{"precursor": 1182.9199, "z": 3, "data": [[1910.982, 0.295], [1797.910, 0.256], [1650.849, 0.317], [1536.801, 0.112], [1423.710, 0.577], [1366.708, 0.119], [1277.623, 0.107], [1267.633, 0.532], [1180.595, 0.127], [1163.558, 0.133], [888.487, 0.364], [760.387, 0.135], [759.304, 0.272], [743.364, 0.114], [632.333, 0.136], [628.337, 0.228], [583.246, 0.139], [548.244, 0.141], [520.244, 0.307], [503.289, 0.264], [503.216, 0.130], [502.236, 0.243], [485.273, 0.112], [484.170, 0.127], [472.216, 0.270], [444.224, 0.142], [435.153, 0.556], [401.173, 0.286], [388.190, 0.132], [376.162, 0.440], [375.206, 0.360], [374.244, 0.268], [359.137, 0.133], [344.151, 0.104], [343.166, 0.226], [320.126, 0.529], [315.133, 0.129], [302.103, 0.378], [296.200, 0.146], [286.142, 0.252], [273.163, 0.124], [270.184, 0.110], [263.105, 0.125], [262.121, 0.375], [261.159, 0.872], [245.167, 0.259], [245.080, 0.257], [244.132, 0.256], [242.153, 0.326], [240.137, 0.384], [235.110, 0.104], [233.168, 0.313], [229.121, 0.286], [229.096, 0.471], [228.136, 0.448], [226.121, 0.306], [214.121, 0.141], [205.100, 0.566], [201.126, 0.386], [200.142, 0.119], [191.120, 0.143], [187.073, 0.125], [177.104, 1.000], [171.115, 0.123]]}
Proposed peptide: GFDDINNFLQADEGVLFNLGVSYEKQEEINK isolated at M+1
Confidence in the match: 0.65
Runners-up: GFDDINN[Deamidated]FLQADEGVLFNLGVSYEKQEEINK 0.10; GFDDIN[Deamidated]NFLQADEGVLFNLGVSYEKQEEINK 0.05; GFDDINNFLQ[Deamidated]ADEGVLFNLGVSYEKQEEINK 0.05
Peak identities under the best match: 177.10 is a2, 261.16 is y2, 1423.71 is y12, 205.10 is b2, 435.15 is b4, 1267.63 is y10, 320.13 is b3, 229.10 is int. NN, 228.14 is int. IN, 376.16 is int. NNF, 201.13 is int. DI-CO, 302.10 is int. DEG, 262.12 is int. NF, 888.49 is y7, 375.21 is int. NFL, 242.15 is int. LQ, 1650.85 is y14, 520.24 is a5, 1910.98 is y16, 229.12 is int. DI, 401.17 is int. DEGV, 759.30 is b7-NH3, 374.24 is y3, 503.29 is y4, 245.08 is int. DE, 244.13 is y2-NH3, 1797.91 is y15, 286.14 is int. EGV, 343.17 is int. DIN, 548.24 is b5, 632.33 is y5, 760.39 is y6, 1163.56 is y9-NH3, 315.13 is int. QAD, 1180.60 is y9, 187.07 is int. AD, 263.11 is int. FD, 171.12 is int. LG, 200.14 is int. IN-CO, 1366.71 is y11, 743.36 is y6-NH3, 485.27 is y4-H2O, 1536.80 is y13, 270.18 is int. GVL, 235.11 is int. FD-CO, 344.15 is int. DDI

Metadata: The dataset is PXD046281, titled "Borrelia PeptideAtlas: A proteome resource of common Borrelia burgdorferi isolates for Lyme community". The sample originates from Borreliella burgdorferi. Experimental condition: strain: B31; time: stationary phase; method: Q Exactive.